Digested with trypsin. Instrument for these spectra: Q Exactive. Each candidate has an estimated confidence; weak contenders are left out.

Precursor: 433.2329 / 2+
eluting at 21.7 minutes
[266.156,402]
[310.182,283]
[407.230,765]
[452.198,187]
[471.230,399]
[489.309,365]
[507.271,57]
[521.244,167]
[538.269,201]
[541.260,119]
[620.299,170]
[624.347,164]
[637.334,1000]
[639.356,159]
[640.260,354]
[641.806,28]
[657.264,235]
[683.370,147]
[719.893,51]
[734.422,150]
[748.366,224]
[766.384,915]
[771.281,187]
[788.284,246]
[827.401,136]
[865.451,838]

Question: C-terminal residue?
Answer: It is lysine (K).

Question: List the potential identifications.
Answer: VEVMPYK (prob. 90%)

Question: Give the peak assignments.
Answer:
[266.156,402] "?"
[310.182,283] "y2"
[407.230,765] "y3"
[452.198,187] "?"
[471.230,399] "?"
[489.309,365] "?"
[507.271,57] "?"
[521.244,167] "y4-NH3"
[538.269,201] "y4"
[541.260,119] "?"
[620.299,170] "y5-NH3"
[624.347,164] "?"
[637.334,1000] "y5"
[639.356,159] "?"
[640.260,354] "?"
[641.806,28] "?"
[657.264,235] "?"
[683.370,147] "?"
[719.893,51] "?"
[734.422,150] "?"
[748.366,224] "y6-H2O"
[766.384,915] "y6"
[771.281,187] "?"
[788.284,246] "?"
[827.401,136] "?"
[865.451,838] "precursor"

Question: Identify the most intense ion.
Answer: Identity of m/z 637.334: y5 - the last 5 residues (VMPYK), charge 1+.

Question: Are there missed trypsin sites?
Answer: Count: 0.